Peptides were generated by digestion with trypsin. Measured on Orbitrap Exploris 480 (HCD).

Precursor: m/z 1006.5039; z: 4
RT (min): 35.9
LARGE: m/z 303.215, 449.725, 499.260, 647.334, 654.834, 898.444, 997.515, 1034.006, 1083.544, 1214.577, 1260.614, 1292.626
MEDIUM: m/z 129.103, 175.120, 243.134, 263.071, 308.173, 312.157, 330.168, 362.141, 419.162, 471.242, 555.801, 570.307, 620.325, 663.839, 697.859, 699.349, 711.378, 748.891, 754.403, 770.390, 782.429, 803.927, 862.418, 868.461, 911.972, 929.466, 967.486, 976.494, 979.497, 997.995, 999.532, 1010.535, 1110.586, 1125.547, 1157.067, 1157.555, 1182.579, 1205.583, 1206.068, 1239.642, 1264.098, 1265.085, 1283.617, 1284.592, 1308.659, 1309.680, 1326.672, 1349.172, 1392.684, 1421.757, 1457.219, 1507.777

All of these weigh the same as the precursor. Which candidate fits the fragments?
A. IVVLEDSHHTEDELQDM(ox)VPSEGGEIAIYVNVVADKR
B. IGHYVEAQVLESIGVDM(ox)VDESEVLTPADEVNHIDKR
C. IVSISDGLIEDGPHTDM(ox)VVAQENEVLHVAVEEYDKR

IGHYVEAQVLESIGVDM(ox)VDESEVLTPADEVNHIDKR, labeled B. Matched fragment ions of the b and y series: 4 for A, 40 for B and 5 for C.

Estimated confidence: 99%
Fragment ions:
| m/z | ion |
|---|---|
| 175.120 | y1+ +R |
| 303.215 | y2+ +K |
| 782.429 | y6+ |
| 1010.535 | y8+ +EV |
| 1125.547 | y9+ +D |
| 647.334 | y11++ +PA |
| 697.859 | y12++ +T |
| 1507.777 | y13+ +L |
| 754.403 | y13++ |
| 803.927 | y14++ +V |
| 868.461 | y15++ +E |
| 911.972 | y16++ +S |
| 976.494 | y17++ +E |
| 1034.006 | y18++ +D |
| 1083.544 | y19++ +V |
| 1157.067 | y20++ +M(ox) |
| 1214.577 | y21++ +D |
| 1264.098 | y22++ +V |
| 1292.626 | y23++ +G |
| 1349.172 | y24++ +I |
| 1392.684 | y25++ +S |
| 1457.219 | y26++ +E |
| 308.173 | b3+ +IGH |
| 471.242 | b4+ +Y |
| 570.307 | b5+ +V |
| 699.349 | b6+ +E |
| 770.390 | b7+ +A |
| 898.444 | b8+ +Q |
| 449.725 | b8++ |
| 997.515 | b9+ +V |
| 499.260 | b9++ |
| 1110.586 | b10+ +L |
| 555.801 | b10++ |
| 1239.642 | b11+ +E |
| 620.325 | b11++ |
| 1326.672 | b12+ +S |
| 663.839 | b12++ |
| 748.891 | b14++ +IG |
| 929.466 | b17++ +VDM(ox) |
| 1283.617 | b35+++ |
| 967.486 | y17-H2O++ |
| 1182.579 | y21-CH4SO++ |
| 1205.583 | y21-H2O++ |
| 1206.068 | y21-NH3++ |
| 1260.614 | y23-CH4SO++ |
| 979.497 | b9-H2O+ |
| 1308.659 | b12-H2O+ |
| 654.834 | b12-H2O++ |
| 1421.757 | b13-H2O+ |
| 711.378 | b13-H2O++ |
| 243.134 | int LE |
| 263.071 | int DM(ox) |
| 312.157 | int LES-H2O |
| 330.168 | int LES |
| 362.141 | int VDM(ox) |
| 419.162 | int GVDM(ox) |